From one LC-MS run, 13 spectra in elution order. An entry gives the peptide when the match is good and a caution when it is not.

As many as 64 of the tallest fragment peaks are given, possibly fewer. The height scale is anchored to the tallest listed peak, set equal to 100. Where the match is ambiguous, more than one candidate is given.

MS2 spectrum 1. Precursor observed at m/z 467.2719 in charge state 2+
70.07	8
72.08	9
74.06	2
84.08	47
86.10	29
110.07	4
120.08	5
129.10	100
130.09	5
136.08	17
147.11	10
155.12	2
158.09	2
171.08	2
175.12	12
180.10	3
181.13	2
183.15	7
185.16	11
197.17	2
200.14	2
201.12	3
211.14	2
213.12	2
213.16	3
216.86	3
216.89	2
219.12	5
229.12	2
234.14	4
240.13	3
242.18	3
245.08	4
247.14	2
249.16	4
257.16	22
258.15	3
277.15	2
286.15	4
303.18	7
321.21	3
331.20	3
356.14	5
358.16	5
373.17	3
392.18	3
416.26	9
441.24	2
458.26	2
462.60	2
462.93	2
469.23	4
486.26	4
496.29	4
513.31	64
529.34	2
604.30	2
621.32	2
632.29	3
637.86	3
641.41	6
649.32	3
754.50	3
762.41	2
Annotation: nothing assigned
Suggested sequence: no confident match
Measured neutral mass: 932.529 Da

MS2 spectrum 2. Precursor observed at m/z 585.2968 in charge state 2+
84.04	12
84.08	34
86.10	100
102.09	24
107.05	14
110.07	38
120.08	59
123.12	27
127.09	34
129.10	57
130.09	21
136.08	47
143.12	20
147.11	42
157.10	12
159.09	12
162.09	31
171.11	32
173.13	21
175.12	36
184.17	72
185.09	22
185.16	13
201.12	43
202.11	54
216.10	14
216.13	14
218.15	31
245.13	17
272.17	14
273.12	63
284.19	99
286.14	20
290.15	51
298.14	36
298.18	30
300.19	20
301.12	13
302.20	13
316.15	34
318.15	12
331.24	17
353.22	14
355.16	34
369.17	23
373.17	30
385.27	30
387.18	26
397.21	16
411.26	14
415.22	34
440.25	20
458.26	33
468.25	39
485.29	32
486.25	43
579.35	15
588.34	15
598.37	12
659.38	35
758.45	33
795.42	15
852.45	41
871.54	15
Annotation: imm E-H2O at 84.04; imm K-NH3 at 84.08; imm L/I at 86.10; imm F at 120.08; a1 at 127.09; y1-H2O at 129.10; y1-NH3 at 130.09; imm Y at 136.08; y1 at 147.11; y2-NH3 at 201.12; y2 at 218.15; a2 at 290.15; b2-NH3 at 301.12; b2 at 318.15; y3 at 331.24; y5 at 579.35; y7 at 795.42; y8 at 852.45
Suggested sequence: [+26.0157]-QYGSETFLAK
Confidence: favoured, 70%
Measured neutral mass: 1168.579 Da

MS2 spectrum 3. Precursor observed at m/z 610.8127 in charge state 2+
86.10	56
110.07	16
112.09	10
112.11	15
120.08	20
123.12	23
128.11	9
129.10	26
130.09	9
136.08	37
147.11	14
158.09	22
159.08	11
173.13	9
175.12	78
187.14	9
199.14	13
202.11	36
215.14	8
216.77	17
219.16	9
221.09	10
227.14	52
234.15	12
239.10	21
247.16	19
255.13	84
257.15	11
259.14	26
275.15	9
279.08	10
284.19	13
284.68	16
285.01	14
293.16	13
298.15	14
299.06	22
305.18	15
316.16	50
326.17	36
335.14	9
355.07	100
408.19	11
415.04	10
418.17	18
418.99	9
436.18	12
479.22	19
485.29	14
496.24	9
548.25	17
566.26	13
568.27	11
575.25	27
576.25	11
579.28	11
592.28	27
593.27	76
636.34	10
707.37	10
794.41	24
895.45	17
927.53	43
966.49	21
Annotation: imm L/I at 86.10; a1 at 112.11; y1-H2O at 129.10; y1-NH3 at 130.09; y1 at 147.11; a2 at 227.14; y2 at 234.15; b2 at 255.13; y3 at 305.18; b3 at 326.17; b5-H2O at 496.24; y6 at 636.34; y7 at 707.37; y8 at 794.41; y9 at 895.45; y10 at 966.49
Suggested sequence: [+26.0157]-IDATSASMLASK
Confidence: probable, 85%
Mass error: -0.8 ppm
Matched intensity: 29%
Measured neutral mass: 1219.611 Da
Residues whose order the peaks leave open: I1-D2, S7-L9

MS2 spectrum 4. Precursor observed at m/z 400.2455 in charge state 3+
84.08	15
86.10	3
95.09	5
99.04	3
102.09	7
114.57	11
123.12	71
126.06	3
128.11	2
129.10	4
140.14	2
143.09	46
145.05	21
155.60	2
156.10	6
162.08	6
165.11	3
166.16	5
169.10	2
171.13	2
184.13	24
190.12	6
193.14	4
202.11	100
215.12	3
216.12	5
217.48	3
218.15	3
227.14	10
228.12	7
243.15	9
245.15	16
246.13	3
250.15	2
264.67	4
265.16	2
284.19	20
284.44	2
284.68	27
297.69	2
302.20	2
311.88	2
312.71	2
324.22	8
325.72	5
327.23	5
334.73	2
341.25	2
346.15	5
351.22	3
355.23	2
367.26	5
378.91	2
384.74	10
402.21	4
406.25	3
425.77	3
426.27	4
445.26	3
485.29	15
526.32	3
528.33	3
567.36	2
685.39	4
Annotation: nothing assigned
Suggested sequence: not identified
Measured neutral mass: 1197.715 Da

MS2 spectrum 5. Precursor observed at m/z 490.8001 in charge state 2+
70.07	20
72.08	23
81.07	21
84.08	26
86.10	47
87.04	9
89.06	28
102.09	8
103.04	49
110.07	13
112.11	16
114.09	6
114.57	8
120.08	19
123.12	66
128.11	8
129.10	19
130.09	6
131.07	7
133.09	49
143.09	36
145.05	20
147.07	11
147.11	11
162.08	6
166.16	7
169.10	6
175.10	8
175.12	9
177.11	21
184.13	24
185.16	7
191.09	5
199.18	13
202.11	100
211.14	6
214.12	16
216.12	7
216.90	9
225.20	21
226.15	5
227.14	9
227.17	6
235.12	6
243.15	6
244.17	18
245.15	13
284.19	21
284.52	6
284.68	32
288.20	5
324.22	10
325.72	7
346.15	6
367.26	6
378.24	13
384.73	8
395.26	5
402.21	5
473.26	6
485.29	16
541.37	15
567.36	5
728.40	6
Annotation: imm P at 70.07; imm K-NH3 at 84.08; imm L/I at 86.10; imm H at 110.07; a1 at 112.11; imm F at 120.08; y1-H2O at 129.10; y1-NH3 at 130.09; y1 at 147.11; a2 at 225.20; y2-H2O at 226.15; y2-NH3 at 227.14; y2 at 244.17; y6 at 728.40
Suggested sequence: [+26.0157]-LLHSFLPK
Confidence: outside chance, 30%
Measured neutral mass: 979.586 Da

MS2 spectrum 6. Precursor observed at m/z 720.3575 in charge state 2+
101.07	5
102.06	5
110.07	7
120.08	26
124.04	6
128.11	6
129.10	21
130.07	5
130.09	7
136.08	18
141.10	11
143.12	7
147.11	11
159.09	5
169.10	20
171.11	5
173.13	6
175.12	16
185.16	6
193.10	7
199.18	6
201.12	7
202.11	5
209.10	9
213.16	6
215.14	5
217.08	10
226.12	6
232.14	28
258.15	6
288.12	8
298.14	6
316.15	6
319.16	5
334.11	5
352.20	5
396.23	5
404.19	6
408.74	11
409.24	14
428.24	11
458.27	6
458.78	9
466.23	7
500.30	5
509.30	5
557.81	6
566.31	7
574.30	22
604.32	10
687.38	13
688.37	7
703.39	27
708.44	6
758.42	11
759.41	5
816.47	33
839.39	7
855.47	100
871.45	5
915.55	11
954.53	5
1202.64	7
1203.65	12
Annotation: imm E at 102.06; imm F at 120.08; y1-H2O at 129.10; y1-NH3 at 130.09; y1 at 147.11; y3 at 319.16; b3 at 334.11; y4 at 466.23
Suggested sequence: GM[+15.9949]ELSDLIVFN[+0.9840]GK
Confidence: uncertain, 45%
Measured neutral mass: 1438.700 Da

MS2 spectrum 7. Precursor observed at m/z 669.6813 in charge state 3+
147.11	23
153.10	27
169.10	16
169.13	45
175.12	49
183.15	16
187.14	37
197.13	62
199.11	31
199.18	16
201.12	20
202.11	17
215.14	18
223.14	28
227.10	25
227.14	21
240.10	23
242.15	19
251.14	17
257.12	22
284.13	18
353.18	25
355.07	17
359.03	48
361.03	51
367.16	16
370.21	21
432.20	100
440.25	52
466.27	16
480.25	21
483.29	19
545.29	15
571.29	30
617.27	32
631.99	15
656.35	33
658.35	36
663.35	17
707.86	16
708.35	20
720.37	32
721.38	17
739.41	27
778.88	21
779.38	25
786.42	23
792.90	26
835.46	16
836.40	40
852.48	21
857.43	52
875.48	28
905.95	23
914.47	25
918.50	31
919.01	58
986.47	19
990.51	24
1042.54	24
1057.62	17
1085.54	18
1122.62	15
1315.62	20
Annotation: a2 at 169.13; y1 at 175.12; b2 at 197.13; b5 at 480.25; y6 at 663.35; y13++ at 707.86; y13++ isotope at 708.35; y7 at 720.37; y15++ at 792.90; y8 at 857.43; y17++ at 905.95; y9 at 986.47; y10 at 1085.54; y12 at 1315.62
Suggested sequence: [+26.0157]-IGPEGLVTEVEHGGFLGNR
Confidence: probable, 85%
Mass error: -0.0 ppm
Matched intensity: 24%
Measured neutral mass: 2006.022 Da
Residues whose order the peaks leave open: I1-G2, P3-E4, T8-E9, G14-N18

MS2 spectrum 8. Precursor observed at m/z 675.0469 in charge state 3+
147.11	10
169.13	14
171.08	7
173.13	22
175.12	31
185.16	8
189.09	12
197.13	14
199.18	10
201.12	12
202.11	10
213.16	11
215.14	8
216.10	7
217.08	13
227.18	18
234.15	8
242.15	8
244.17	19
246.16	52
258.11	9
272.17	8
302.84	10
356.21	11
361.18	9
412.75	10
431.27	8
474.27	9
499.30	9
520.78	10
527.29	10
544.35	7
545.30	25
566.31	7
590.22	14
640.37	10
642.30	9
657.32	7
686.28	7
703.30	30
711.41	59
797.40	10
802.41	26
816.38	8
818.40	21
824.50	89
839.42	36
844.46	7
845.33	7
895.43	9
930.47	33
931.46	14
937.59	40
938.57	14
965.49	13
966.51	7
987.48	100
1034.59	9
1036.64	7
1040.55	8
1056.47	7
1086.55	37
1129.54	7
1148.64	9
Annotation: y1 at 175.12; internal-IV-CO at 185.16; internal-LL-CO at 199.18; internal-IV at 213.16; internal-LL at 227.18; y2 at 246.16; internal-QE at 258.11; b8++ at 356.21; y3 at 361.18; b9++ at 412.75; y4 at 474.27; b6 at 527.29; y5 at 545.30; b7 at 640.37; y6-NH3 at 657.32; b8 at 711.41; y7 at 802.41; b9 at 824.50; y9 at 930.47; b10 at 937.59; y10 at 987.48; b11 at 1036.64; y11 at 1086.55
Suggested sequence: KGGGNLLAIIVGGAQEALDAR
Confidence: secure, 99%
Mass error: -1.6 ppm
Matched intensity: 57%
Measured neutral mass: 2022.119 Da
Residues whose order the peaks leave open: K1-L6, G13-A14, Q15-E16

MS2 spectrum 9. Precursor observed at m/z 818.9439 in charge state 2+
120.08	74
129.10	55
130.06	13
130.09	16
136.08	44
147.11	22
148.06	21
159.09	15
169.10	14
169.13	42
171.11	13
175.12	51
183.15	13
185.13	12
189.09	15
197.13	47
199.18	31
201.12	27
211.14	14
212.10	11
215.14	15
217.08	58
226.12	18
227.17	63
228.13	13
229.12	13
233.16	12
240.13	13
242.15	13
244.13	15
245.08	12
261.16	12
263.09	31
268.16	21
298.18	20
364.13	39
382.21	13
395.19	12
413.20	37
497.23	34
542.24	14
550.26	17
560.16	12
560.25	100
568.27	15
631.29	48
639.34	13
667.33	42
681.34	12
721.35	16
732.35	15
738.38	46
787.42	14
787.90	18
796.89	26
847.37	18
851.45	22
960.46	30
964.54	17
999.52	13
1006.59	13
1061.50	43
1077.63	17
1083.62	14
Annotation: y1 at 148.06; a2 at 199.18; b2 at 227.17; internal-AVA at 242.15; y2-H2O at 245.08; y2 at 263.09; internal-IPG at 268.16; internal-PVT at 298.18; y3 at 364.13; internal-PGIN at 382.21; internal-PVTD at 413.20; internal-PGIND at 497.23; y5-H2O at 542.24; y5 at 560.25; internal-PGINDA at 568.27; y6 at 631.29; b10 at 1006.59; b11 at 1077.63
Suggested sequence: ILIPGINDAVAPVTDE
Confidence: probable, 90%
Mass error: +0.8 ppm
Matched intensity: 34%
Measured neutral mass: 1635.873 Da
Residues whose order the peaks leave open: I3-V10, P12-V13

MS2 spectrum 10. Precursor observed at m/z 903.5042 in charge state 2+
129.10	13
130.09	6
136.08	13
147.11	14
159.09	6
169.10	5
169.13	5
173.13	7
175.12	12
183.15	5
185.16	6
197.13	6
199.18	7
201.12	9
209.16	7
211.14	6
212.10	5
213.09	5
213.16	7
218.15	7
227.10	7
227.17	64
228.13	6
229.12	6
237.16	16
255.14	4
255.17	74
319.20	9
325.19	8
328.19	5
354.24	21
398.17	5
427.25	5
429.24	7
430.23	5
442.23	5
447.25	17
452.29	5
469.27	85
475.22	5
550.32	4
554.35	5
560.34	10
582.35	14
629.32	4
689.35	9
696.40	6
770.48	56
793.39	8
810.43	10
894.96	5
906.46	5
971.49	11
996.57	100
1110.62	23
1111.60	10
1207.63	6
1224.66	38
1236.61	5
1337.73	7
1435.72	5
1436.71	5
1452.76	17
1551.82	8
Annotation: y1-H2O at 129.10; y1-NH3 at 130.09; y1 at 147.11; internal-PL-CO at 183.15; internal-LV-CO at 185.16; y2-NH3 at 201.12; internal-PL at 211.14; internal-NP at 212.10; internal-LV at 213.16; y2 at 218.15; internal-PE at 227.10; a2 at 227.17; internal-IN at 228.13; internal-DI at 229.12; b2-H2O at 237.16; b2 at 255.17; y3 at 319.20; internal-LVD at 328.19; b3 at 354.24; y4-H2O at 429.24; y4-NH3 at 430.23; internal-VDIN at 442.23; y4 at 447.25; internal-PLIQ at 452.29; b4 at 469.27; internal-PEPLI at 550.32; a5 at 554.35; y5 at 560.34; b5 at 582.35; b6 at 696.40; y7 at 770.48; b7-NH3 at 793.39; b7 at 810.43; y9 at 996.57; y10 at 1110.62; y11-NH3 at 1207.63; y11 at 1224.66; y12 at 1337.73; y13-NH3 at 1435.72; y13-NH3 isotope at 1436.71; y13 at 1452.76; y14 at 1551.82
Suggested sequence: [+42.0106]-VLVDINNPEPLIQTAK
Confidence: favoured, 80%
Measured neutral mass: 1804.994 Da

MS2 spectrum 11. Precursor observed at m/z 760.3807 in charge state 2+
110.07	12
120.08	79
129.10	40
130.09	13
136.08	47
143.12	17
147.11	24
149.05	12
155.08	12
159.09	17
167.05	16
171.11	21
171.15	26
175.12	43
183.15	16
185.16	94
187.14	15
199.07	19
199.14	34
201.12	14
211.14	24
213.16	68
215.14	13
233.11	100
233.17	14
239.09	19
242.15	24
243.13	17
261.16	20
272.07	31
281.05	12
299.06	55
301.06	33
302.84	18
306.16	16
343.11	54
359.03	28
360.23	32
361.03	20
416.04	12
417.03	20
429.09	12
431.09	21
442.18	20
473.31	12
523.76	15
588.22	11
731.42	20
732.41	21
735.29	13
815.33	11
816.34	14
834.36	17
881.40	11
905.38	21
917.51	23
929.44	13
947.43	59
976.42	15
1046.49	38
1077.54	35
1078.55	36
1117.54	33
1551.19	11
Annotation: imm F at 120.08; a2 at 185.16; b2 at 213.16; y2 at 233.11; internal-VAA at 242.15; b3 at 360.23; b4 at 473.31; b8 at 947.43; b9 at 1046.49; b10 at 1117.54
Suggested sequence: VIFLEDDDVAAVVD
Confidence: secure, 99%
Mass error: +1.0 ppm
Matched intensity: 32%
Measured neutral mass: 1518.747 Da
Residues whose order the peaks leave open: V1-I2, E5-D8, A11-V12, V13-D14

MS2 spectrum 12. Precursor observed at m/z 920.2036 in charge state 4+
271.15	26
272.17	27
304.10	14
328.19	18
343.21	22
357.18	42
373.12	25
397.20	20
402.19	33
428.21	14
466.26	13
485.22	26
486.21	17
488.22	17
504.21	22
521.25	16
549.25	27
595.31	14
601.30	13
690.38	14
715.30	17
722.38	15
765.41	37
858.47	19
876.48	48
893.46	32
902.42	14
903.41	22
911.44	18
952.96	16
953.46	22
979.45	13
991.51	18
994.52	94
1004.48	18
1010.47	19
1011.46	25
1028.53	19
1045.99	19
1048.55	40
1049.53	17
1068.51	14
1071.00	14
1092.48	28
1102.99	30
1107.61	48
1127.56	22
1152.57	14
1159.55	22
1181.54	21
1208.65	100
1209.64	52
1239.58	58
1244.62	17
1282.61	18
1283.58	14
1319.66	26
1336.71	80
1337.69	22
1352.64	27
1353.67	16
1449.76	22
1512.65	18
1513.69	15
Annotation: b3 at 357.18; y12-CH4SO++ at 690.38; y12++ at 722.38; y15++ at 903.41; y7-NH3 at 911.44; y16++ at 952.96; y16++ isotope at 953.46; y17++ at 1010.47; y18++ at 1045.99; y19++ at 1102.99; y20++ at 1159.55; y22++ at 1282.61
Suggested sequence: DQILAGAPEAFFVLNADVC[+57.0215]SDFPLSAM[+15.9949]LEAHRR via the M+1 peak
Confidence: favoured, 65%
Other possibilities: DQILAGAPEAFFVLNADVC[+57.0215]SDFPLSAMLEAH[+15.9949]RR via the M+1 peak, outside chance, 25%
Measured neutral mass: 3676.785 Da (M+1 peak)

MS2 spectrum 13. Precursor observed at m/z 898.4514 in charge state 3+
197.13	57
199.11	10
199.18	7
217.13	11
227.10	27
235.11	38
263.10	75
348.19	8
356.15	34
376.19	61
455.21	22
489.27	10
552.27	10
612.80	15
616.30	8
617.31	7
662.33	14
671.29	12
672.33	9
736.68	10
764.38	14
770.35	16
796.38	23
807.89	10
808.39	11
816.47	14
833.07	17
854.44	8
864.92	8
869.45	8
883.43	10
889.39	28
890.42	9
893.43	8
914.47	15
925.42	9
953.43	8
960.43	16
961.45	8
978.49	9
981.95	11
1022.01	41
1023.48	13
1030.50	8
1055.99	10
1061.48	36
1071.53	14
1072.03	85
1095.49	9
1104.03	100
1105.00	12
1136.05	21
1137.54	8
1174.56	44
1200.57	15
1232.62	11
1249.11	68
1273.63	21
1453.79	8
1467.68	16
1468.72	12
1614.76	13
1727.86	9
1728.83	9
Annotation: b2 at 197.13; internal-PT at 199.11; internal-PE at 227.10; internal-PEE at 356.15; internal-PEEV at 455.21; internal-EVIF at 489.27; b5 at 552.27; internal-PEEVSE at 671.29; y6 at 672.33; y15++ at 807.89; y15++ isotope at 808.39; y23+++ at 833.07; y8 at 889.39; y9 at 960.43; y18++ at 978.49; y19++ at 1022.01; y10 at 1061.48; y20++ at 1071.53; b21++ at 1104.03; y21++ at 1136.05; y11 at 1174.56; y22++ at 1200.57; y23++ at 1249.11; y12 at 1273.63; y15 at 1614.76; y16 at 1727.86
Suggested sequence: [+26.0157]-VAPEEVSEVIFGHVLTAGC[+57.0215]GQNPTR
Confidence: favoured, 70%
Measured neutral mass: 2692.332 Da

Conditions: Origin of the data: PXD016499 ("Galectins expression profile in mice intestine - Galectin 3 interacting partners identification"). The material is from Mus musculus. Sample conditions: strain: C57BL/6; material: jejunum enterocytes. Proteins were cut into peptides with trypsin. Fragmentation | HCD.